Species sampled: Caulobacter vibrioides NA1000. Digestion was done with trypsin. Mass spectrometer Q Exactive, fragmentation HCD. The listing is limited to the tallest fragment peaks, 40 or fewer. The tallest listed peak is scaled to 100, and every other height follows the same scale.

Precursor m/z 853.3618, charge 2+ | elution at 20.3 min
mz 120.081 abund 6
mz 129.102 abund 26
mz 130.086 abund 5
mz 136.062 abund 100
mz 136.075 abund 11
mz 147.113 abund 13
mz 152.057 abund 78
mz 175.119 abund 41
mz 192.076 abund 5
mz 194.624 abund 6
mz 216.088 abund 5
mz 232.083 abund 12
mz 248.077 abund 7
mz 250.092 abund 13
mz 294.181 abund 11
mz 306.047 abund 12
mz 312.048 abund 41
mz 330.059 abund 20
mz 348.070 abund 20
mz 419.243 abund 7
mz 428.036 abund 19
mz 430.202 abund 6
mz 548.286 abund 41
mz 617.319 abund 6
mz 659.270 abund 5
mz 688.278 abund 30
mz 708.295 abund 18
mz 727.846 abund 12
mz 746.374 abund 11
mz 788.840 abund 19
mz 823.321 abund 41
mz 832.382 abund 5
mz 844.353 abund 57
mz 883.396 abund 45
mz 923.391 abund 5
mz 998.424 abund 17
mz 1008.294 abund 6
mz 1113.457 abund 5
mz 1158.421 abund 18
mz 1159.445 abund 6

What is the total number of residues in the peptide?
It has 14 residues.

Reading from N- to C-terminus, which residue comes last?
Arginine, i.e. R.

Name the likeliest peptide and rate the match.
ESGRYDDYGDEMLR
Chance of being right: 99%

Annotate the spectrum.
y1 175.119; y3 419.243; y4 548.286; y7 883.396; y8 998.424; y9 1113.457; y13^2+ 788.840; b4 430.202; b6 708.295; b7 823.321; precursor-H2O^2+ 844.353; imm(Y) 136.075

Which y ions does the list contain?
y1, y3, y4, y7, y8, y9 and y13.

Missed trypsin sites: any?
1 skipped, after R4.